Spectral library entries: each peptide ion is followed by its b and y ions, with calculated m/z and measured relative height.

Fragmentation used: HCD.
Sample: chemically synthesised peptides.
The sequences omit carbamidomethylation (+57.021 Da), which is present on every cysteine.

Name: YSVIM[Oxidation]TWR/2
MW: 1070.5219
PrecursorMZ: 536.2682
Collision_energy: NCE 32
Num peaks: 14
175.119 38 y1
251.103 60 b2
305.144 4 y4++
350.171 10 b3
361.198 12 y2
361.686 25 y5++
411.221 11 y6++
462.246 38 y3
463.255 8 b4
609.281 85 y4
610.291 16 b5
722.365 100 y5
821.434 64 y6
908.466 60 y7

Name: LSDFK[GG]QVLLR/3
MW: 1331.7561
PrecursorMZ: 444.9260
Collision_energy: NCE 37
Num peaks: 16
175.119 72 y1
201.123 18 b2
201.147 2 y3++
288.203 49 y2
316.150 16 b3
353.182 2 b5++
401.287 100 y3
435.780 5 y6++
463.219 3 b4
500.355 89 y4
509.314 5 y7++
628.414 93 y5
705.357 3 b5
833.415 3 b6
870.552 22 y6
1017.620 4 y7

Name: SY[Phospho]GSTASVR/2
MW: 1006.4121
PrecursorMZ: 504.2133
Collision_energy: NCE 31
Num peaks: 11
175.119 8 y1
274.187 4 y2
331.069 41 b2
361.219 13 y3
388.090 12 b3
432.257 16 y4
475.122 3 b4
533.304 21 y5
620.336 18 y6
677.358 100 y7
920.387 9 y8

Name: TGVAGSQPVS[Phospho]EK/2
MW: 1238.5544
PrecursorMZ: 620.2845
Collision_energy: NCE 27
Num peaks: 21
147.113 7 y1
159.076 30 b2
258.145 100 b3
276.155 3 y2
329.182 35 b4
386.203 9 b5
443.154 17 y3
456.197 2 y8++
473.235 6 b6
491.716 11 y9++
542.222 2 y4
569.761 5 y11++
601.294 16 b7
639.275 63 y5
767.333 4 y6
797.415 6 b9
854.366 23 y7
911.387 81 y8
964.414 5 b10
982.424 99 y9
1081.493 5 y10

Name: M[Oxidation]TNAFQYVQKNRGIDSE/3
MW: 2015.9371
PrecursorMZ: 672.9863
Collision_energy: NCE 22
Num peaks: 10
148.060 8 y1
235.092 17 y2
249.090 42 b2
434.170 8 b4
654.831 17 y11++
718.860 25 y12++
792.394 50 y13++
827.913 42 y14++
884.934 100 y15++
935.449 33 b16++

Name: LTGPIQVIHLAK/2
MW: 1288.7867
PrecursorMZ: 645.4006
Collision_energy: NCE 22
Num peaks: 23
147.113 6 y1
215.139 10 b2
218.150 6 y2
331.234 5 y3
468.293 12 y4
482.297 3 b5
509.824 20 y9++
538.335 100 y10++
572.348 3 b11++
581.377 9 y5
588.859 29 y11++
610.356 2 b6
680.445 8 y6
709.424 4 b7
808.504 9 y7
822.508 4 b8
921.588 2 y8
959.567 4 b9
1018.641 4 y9
1072.651 4 b10
1075.662 13 y10
1143.688 5 b11
1176.710 1 y11

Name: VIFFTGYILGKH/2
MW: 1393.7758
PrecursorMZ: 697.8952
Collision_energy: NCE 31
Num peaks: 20
156.077 60 y1
213.160 100 b2
284.172 6 y2
341.193 30 y3
360.228 38 b3
444.751 12 y8++
454.277 25 y4
507.297 3 b4
518.285 14 y9++
567.361 13 y5
591.819 49 y10++
608.344 3 b5
648.361 12 y11++
665.366 3 b6
730.425 8 y6
787.446 37 y7
888.494 66 y8
1035.562 53 y9
1182.631 78 y10
1295.715 3 y11